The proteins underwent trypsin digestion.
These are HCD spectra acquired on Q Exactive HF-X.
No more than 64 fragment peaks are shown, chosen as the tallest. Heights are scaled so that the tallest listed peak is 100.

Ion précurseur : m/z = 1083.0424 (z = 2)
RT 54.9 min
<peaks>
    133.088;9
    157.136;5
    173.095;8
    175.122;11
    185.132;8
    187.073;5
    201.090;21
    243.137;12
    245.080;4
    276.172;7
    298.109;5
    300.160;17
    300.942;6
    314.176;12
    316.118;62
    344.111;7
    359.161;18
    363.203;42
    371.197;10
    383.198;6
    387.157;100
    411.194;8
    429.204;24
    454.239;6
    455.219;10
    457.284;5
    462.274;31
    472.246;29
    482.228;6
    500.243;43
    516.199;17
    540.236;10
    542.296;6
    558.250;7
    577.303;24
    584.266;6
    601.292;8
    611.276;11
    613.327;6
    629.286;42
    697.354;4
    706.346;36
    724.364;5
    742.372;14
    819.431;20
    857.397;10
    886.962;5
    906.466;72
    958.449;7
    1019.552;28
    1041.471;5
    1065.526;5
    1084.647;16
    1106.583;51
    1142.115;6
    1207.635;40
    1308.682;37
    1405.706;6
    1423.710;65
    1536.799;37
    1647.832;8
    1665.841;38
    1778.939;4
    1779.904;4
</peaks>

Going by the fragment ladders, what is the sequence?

Precursor m/z = 1083.0424, charge = 2+, neutral mass = 2164.070 Da.

In the y series, reading runs from the C-terminus and begins at water plus a proton (19.018):
y1 175.122: +156.104 = R
y2 276.172: +101.050 = T
y3 363.203: +87.031 = S
y4 462.274: +99.071 = V
y5 577.303: +115.029 = D
y6 706.346: +129.043 = E
y7 819.431: +113.085 = L/I
y8 906.466: +87.035 = S
y9 1019.552: +113.086 = L/I
y10 1106.583: +87.031 = S
y11 1207.635: +101.052 = T
y12 1308.682: +101.047 = T
y13 1423.710: +115.028 = D
y14 1536.799: +113.089 = L/I
y15 1665.841: +129.042 = E
y16 1778.939: +113.098 = L/I
End of the y ladder to MH+: 386.14 = an open gap

b series from the N-terminal end, starting value H+ (1.007):
b2 201.090: +200.083 = a gap that may be A + E (this step gives no order)
b3 316.118: +115.028 = D
b4 387.157: +71.039 = A
b5 500.243: +113.086 = L/I
b6 629.286: +129.043 = E
b7 742.372: +113.086 = L/I
b8 857.397: +115.025 = D
b9 958.449: +101.052 = T

Result: [gap 200.083]DALELDTTSLSLEDVSTR, incomplete where a mass is shown. L = Leu or Ile.

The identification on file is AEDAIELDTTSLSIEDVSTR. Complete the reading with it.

200.083: AE, 200.080 by calculation
The whole peptide comes to 2164.038 Da, against 2164.070 measured.

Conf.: 99%
Fragment assignments: 157.136 int AI-CO; 173.095 a2; 175.122 y1; 185.132 int AI; 187.073 int DA; 201.090 b2; 243.137 int IE; 245.080 int ED; 276.172 y2; 298.109 b3-H2O; 300.160 int DAI; 314.176 int AIE; 316.118 b3; 359.161 a4; 363.203 y3; 387.157 b4; 429.204 int EDAI; 462.274 y4; 472.246 a5; 482.228 b5-H2O; 500.243 b5; 577.303 y5; 601.292 a6; 611.276 b6-H2O; 629.286 b6; 706.346 y6; 724.364 b7-H2O; 742.372 b7; 819.431 y7; 857.397 b8; 906.466 y8; 958.449 b9; 1019.552 y9; 1106.583 y10; 1207.635 y11; 1308.682 y12; 1405.706 y13-H2O; 1423.710 y13; 1536.799 y14; 1647.832 y15-H2O; 1665.841 y15; 1778.939 y16